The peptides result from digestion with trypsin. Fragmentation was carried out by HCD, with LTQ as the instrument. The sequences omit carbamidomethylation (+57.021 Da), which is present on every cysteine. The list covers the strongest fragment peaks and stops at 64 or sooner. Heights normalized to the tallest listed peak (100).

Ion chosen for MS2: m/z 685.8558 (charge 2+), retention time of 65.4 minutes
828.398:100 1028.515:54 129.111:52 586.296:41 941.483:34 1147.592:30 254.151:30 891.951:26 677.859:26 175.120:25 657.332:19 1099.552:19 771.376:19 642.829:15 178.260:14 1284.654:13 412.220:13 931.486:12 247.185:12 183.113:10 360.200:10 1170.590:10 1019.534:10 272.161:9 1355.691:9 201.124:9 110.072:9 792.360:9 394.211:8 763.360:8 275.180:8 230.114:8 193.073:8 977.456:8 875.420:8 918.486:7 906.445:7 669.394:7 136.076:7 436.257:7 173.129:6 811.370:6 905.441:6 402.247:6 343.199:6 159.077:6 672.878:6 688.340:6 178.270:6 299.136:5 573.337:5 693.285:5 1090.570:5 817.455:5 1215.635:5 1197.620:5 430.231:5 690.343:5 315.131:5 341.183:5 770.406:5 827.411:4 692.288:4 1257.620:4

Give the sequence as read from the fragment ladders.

Given a precursor m/z of 685.8558 and a charge of 2+, the neutral mass equals 1369.697 Da.

Series: y; read from: C-terminus; start: water plus a proton (19.018):
y1 175.120: +156.102 = R
y3 360.200: +185.080 = possibly A + N, or G + Q
y5 586.296: +226.096 = possibly E + P
y6 657.332: +71.036 = A
y7 771.376: +114.044 = N
y8 828.398: +57.022 = G
y9 941.483: +113.085 = L/I
y10 1028.515: +87.032 = S
y11 1099.552: +71.037 = A
y12 1170.590: +71.038 = A
y13 1257.620: +87.030 = S
Whole peptide (MH+) minus the last y ion: 113.08 = L/I

b fragments, read from the N-terminus, starting with one proton (1.007):
b2 201.124: +200.117 = possibly L/I + S, or T + V
b3 272.161: +71.037 = A
b4 343.199: +71.038 = A
b5 430.231: +87.032 = S

These steps get as far as LSAASLGNA[226.096 Da][185.080 Da]R, leaving the gaps open. L is written for L/I.

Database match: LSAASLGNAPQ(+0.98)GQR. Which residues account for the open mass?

- PQ(+0.98): calculated 226.095, observed 226.096
- GQ: calculated 185.080, observed 185.080
Total: 1369.695 Da calculated, 1369.697 Da from the precursor.

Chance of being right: 90%
Not ruled out: LSAASLGNAPQGQ(+0.98)R 5%
Labelled peaks (top candidate):
159.08,int. SA
173.13,a_2
175.12,y_1
183.11,b_2-H2O
201.12,b_2
230.11,int. SAA
254.15,b_3-H2O
272.16,b_3
315.13,int. Q(+0.98)GQ
343.20,b_4
360.20,y_3
412.22,b_5-H2O
430.23,b_5
586.30,y_5
657.33,y_6
771.38,y_7
811.37,y_8-NH3
828.40,y_8
941.48,y_9
1028.52,y_10
1099.55,y_11
1170.59,y_12
1257.62,y_13